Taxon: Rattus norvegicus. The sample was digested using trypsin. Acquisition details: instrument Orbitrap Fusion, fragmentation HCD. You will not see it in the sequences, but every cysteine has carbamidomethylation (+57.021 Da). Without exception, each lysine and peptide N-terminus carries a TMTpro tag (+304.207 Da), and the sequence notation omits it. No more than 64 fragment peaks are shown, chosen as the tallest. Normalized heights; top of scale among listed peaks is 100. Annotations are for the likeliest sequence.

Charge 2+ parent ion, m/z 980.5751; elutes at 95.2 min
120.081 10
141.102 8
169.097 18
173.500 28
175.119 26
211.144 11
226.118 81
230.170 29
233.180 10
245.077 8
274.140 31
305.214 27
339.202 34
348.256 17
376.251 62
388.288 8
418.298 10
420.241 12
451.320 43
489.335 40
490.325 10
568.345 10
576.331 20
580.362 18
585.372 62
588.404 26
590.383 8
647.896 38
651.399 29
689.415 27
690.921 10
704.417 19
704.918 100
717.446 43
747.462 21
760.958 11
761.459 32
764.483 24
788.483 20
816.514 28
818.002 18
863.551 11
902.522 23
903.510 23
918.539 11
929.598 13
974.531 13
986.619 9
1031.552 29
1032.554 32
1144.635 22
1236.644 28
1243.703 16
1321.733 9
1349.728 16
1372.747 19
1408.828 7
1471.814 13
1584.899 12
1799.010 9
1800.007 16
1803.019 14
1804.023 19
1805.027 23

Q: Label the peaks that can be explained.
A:
b1 376.251
y5 585.372
b4 717.446
b2 489.335
y9 1031.552
b5 816.514
cleaved tag 305.214
b3 588.404
y1 175.119
y10 1144.635
y12 1372.747
a1 348.256
y11 1243.703
b6 929.598
y13 1471.814
y8 974.531
y14 1584.899
y5-NH3 568.345
b7 986.619

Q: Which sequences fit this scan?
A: ALVEVLGPYEPLLSR (very high, 99%)
Further peaks fit a co-eluting peptide: DGVLVDEFGLPQIPAS (2+, m/z 981.03): y3 274.140, b3 576.331, b4 689.415, b5 788.483, b6 903.510, b7 1032.554, b9 1236.644, b10 1349.728